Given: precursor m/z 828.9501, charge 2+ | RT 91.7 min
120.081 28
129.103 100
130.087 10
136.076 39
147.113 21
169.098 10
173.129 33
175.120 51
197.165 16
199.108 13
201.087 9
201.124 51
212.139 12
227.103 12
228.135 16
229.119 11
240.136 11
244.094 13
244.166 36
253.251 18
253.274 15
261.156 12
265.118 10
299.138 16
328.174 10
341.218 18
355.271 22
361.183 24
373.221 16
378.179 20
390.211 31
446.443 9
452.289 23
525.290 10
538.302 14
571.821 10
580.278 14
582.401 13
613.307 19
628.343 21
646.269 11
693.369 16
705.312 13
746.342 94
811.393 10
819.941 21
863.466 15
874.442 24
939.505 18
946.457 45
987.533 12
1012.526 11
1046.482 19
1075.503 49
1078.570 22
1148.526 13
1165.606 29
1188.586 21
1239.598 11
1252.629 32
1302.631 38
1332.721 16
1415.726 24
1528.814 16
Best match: KLLNLESLPSGDQSR (secure, 99%)
Calculated monoisotopic mass: 1655.8842 Da | Error: +0.8 ppm | Matched intensity: 33% | Taxon: Mus musculus | Residues the ladder does not order: S7-L8, P9-D12, Q13-S14
Ions assigned:
ion	m/z
y7	746.342
y1	175.120
y10	1075.503
y9	946.457
y12	1302.631
y3	390.211
y13	1415.726
b4-NH3	452.289
b3	355.271
y11	1188.586
prec-H2O++	819.941
int. LLN	341.218
y14	1528.814
b5	582.401

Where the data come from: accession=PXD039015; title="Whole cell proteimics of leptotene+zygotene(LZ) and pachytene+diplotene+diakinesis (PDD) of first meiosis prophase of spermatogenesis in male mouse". Species sampled: Mus musculus. FACS-sorted germ cells lysed in 5% SDS, reduced, alkylated, trypsin digested on S-Trap, StageTip desalted; nanoLC C18 120-min gradient, Q Exactive Plus data-dependent HCD top15, label-free quantification. Proteins were proteolysed with trypsin. The mass spectrometer used was Q Exactive Plus, with HCD as the fragmentation method.